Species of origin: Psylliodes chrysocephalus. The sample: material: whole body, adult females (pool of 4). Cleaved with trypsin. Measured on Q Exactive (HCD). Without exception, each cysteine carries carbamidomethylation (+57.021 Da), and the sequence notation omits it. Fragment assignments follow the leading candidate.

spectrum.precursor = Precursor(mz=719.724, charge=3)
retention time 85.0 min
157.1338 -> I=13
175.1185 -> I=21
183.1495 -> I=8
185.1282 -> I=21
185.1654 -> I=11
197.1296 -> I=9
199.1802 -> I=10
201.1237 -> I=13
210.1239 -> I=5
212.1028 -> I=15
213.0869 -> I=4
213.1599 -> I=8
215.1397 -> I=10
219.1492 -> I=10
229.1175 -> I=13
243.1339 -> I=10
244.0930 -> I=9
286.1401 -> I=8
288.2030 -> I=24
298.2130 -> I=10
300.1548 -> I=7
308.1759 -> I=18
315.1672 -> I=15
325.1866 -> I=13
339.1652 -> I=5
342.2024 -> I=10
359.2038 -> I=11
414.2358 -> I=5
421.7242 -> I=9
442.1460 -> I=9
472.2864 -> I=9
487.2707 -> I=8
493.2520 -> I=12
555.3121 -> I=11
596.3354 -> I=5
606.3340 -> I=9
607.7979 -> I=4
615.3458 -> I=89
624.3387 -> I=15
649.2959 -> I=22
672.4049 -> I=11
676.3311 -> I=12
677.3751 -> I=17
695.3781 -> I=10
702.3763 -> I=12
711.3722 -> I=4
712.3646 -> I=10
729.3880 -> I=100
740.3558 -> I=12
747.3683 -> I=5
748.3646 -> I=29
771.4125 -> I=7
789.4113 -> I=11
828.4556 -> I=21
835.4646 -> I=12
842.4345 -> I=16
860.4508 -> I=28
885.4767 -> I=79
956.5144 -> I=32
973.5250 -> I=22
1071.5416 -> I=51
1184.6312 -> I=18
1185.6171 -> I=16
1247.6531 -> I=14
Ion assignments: 175.12 (y1+ +R), 288.20 (y2+ +I), 615.35 (y5+ +PTE), 308.18 (y5++), 729.39 (y6+ +N), 828.46 (y7+ +V), 885.48 (y8+ +G), 956.51 (y9+ +A), 1071.54 (y10+ +D), 1184.63 (y11+ +L), 185.13 (b2+ +LA), 298.21 (b3+ +L), 555.31 (b6+ +EGA), 702.38 (b7+ +F), 789.41 (b8+ +S), 860.45 (b9+ +A), 973.53 (b10+ +L), 711.37 (y6-H2O+), 712.36 (y6-NH3+), 842.43 (b9-H2O+), 157.13 (a2+), 201.12 (int(LD-CO)), 212.10 (int(NP)), 215.14 (int(LE-CO)), 229.12 (int(LD)), 243.13 (int(LE)), 244.09 (int(DAG)), 300.15 (int(LEG)), 342.20 (int(LLD))
Candidate: LALEGAFSALLDAGVNPTEIR (99%)
Elemental formula: C96H157N25O31; Theoretical neutral mass: 2156.1477 Da; Intensity explained: 65%; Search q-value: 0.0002; Species: Psylliodes chrysocephalus; Neutral mass: 2156.150 Da; Order taken from the database: L1-A2, E4-A6, P17-E19